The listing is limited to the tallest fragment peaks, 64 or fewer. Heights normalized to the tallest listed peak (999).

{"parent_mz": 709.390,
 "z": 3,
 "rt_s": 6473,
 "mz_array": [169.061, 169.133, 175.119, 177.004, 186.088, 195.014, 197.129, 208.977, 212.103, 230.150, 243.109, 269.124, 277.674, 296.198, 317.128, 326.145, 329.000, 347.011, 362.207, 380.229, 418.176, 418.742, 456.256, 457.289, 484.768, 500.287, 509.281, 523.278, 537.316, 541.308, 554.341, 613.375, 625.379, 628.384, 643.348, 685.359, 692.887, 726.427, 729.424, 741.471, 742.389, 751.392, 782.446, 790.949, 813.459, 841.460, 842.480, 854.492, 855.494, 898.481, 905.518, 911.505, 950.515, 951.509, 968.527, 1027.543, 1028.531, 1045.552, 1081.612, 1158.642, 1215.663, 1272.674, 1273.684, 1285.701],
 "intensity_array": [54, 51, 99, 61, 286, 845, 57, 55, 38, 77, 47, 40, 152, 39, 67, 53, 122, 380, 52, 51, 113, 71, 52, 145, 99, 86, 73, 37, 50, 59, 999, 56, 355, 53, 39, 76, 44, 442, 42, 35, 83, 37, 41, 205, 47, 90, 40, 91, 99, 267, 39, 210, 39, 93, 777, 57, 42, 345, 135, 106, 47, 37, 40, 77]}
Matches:
  ANMTKPVVGFIGGQTAPPGKR (0.99)
Modifications: none | Chemical formula: C94H156N28O26S | Theoretical neutral mass: 2125.1466 Da | Cleavages seen: 16 of 20 | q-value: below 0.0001 | Protein's organism: Staphylococcus aureus | Neutral mass: 2125.148 Da | Residues whose order the peaks leave open: A1-N2, P6-V7, P18-K20
Peak labels: b2-NH3 169.061, internal PV-CO 169.133, y1 175.119, b2 186.088, internal PV 197.129, internal TK 230.150, internal GGQ 243.109, y5^2 277.674, internal PVV 296.198, b3 317.128, internal PPGK 380.229, b4 418.176, y8-H2O^2 418.742, y9^2 456.256, y4 457.289, y10^2 484.768, internal PVVGF 500.287, b10^2 523.278, y5-NH3 537.316, y11^2 541.308, y5 554.341, internal PVVGFI 613.375, y6 625.379, y13^2 643.348, y14^2 692.887, y7 726.427, b7 742.389, b15^2 751.392, y16^2 790.949, b8 841.460, y8 854.492, y8 iso1 855.494, b9 898.481, y18^2 905.518, y9 911.505, y10-H2O 950.515, y10-NH3 951.509, y10 968.527, b10-H2O 1027.543, b10-NH3 1028.531, b10 1045.552, y11 1081.612, b11 1158.642, b12 1215.663, b13 1272.674, b13 iso1 1273.684, y13 1285.701

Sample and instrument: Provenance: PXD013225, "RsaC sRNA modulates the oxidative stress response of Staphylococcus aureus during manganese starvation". Species: Staphylococcus aureus. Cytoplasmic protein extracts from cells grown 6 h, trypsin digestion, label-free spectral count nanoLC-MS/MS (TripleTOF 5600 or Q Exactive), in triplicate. Experimental condition: material: cytoplasmic proteins; method: label-free nanoLC-MS/MS. Protease: trypsin.